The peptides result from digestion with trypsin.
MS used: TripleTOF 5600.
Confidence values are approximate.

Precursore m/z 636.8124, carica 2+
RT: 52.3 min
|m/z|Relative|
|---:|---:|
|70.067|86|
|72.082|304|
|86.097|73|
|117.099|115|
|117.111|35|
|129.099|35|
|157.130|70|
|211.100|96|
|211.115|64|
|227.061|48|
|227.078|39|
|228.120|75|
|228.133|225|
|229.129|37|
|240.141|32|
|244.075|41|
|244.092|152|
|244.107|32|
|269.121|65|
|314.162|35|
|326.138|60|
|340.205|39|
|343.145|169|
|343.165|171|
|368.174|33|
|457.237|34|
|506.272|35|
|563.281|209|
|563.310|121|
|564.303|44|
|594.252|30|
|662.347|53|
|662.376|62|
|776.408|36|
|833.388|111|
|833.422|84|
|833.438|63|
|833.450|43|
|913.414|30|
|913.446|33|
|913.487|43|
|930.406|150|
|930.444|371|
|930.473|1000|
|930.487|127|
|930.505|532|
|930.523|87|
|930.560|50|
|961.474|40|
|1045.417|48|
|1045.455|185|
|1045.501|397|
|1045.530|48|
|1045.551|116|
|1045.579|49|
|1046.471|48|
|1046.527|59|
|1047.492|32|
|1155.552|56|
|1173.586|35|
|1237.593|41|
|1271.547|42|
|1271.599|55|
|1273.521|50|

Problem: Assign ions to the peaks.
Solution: 506.272: y4, 563.310: y5 +G, 662.376: y6 +V, 776.408: y7 +N, 833.438: y8 +G, 930.487: y9 +P, 1045.501: y10 +D, 1173.586: y11 +Q, 228.133: b2 +VQ, 343.165: b3 +D, 913.446: y9-NH3, 457.237: y9-NH3^2, 1155.552: y11-H2O, 211.100: b2-NH3, 326.138: b3-NH3, 594.252: b6-NH3, 269.121: int(PGN), 70.067: P immonium, 72.082: V immonium

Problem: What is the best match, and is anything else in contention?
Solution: VQDPGNVGTMVR
Probability: 0.99

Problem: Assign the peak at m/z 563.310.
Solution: The signal at m/z 563.310 is annotated y5: the last 5 residues (GTMVR), charge 1+.

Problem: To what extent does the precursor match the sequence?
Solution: Referenced to the computed m/z of 636.8219, the error is -14.9 ppm.